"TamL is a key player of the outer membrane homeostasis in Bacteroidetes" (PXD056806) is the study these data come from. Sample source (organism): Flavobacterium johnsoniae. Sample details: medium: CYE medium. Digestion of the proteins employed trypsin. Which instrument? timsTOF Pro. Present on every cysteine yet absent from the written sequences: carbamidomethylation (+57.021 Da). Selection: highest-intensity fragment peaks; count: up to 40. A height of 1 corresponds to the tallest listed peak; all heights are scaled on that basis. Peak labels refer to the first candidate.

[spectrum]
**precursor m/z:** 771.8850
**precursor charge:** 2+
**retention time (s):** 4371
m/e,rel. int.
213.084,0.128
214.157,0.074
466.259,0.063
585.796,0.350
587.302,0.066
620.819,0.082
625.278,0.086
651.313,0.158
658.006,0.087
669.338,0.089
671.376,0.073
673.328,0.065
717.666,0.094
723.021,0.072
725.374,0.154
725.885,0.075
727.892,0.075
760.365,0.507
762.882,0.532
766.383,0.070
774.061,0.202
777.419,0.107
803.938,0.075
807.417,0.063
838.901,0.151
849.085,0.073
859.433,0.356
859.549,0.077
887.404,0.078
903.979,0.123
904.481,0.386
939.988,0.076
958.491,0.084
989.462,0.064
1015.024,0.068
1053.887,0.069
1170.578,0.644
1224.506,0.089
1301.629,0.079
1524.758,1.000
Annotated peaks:
* 214.157 = a2
* 585.796 = y10^2+
* 651.313 = y11^2+
* 673.328 = y5
* 760.365 = y6
* 762.882 = p-18^2+
* 766.383 = b7-17
* 859.433 = y7
* 958.491 = y8
* 1170.578 = y10
* 1301.629 = y11
Match: QIMPDVVSSFTYR
Probability: 99%
Alternatives: -
Mods: none; Calculated mass: 1541.7548 Da; Bonds covered: 6 of 12; Neutral mass: 1541.755 Da